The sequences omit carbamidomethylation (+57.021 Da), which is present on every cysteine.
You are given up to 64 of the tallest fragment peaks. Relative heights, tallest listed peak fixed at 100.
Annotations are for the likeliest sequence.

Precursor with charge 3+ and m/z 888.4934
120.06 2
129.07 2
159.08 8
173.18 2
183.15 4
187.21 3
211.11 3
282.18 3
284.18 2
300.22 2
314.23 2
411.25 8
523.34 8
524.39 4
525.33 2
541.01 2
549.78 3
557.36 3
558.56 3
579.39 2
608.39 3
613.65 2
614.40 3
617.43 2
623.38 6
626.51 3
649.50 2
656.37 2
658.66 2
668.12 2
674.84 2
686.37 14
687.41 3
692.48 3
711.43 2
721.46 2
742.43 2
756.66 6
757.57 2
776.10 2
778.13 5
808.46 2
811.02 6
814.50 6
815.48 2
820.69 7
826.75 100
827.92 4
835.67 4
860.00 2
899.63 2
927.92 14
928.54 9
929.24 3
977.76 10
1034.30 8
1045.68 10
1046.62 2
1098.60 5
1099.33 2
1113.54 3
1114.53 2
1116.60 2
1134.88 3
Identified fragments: 686.37 = y6, 814.50 = y7 +K, 1113.54 = y10 +GEI, 649.50 = y12^2 +AI, 778.13 = y15^2 +GLS, 835.67 = y16^2 +D, 927.92 = y18^2 +GK, 977.76 = y19^2 +V, 1034.30 = y20^2 +L, 1098.60 = y21^2 +E, 826.75 = y24^3 +PLA, 187.21 = b2 +SV, 284.18 = b3 +P, 776.10 = b16^2, 579.39 = b6-H2O, 159.08 = a2, 687.41 = y6 M+1, 815.48 = y7 M+1, 1114.53 = y10 M+1
Best candidate: SVPLAELVGKDGLSAIGEIKPGQQEK
Confidence: 99%
Mods: none
Elemental formula: C117H199N31O39
Monoisotopic mass: 2662.4541 Da
Error: +1.6 ppm
Bond coverage: 12 of 25
Source protein: Xanthine dehydrogenase family protein molybdopterin-binding subunit (N4G62_02770, A0ABU5LM02)
Location: 569-594
Order not fixed by the main ion series: S1-V2, L4-A5, G9-K10, G12-S14, A15-I16, G17-I19, P21-K26

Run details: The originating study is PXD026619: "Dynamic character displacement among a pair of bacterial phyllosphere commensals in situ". Species listed for the study: Rhizobium sp. Leaf68 and Sphingomonas sp. Leaf257. Cell pellets lysed in urea with sonication, reduced, alkylated, trypsin digested, C18 desalted; analysed by nanoUPLC on Orbitrap Fusion Tribrid, 3% ACN/0.1% FA resolubilization. The proteins underwent trypsin digestion. The instrument in this experiment was Orbitrap Fusion; ions were fragmented by HCD. Low-resolution MS/MS; allow 0.5 m/z on fragment masses.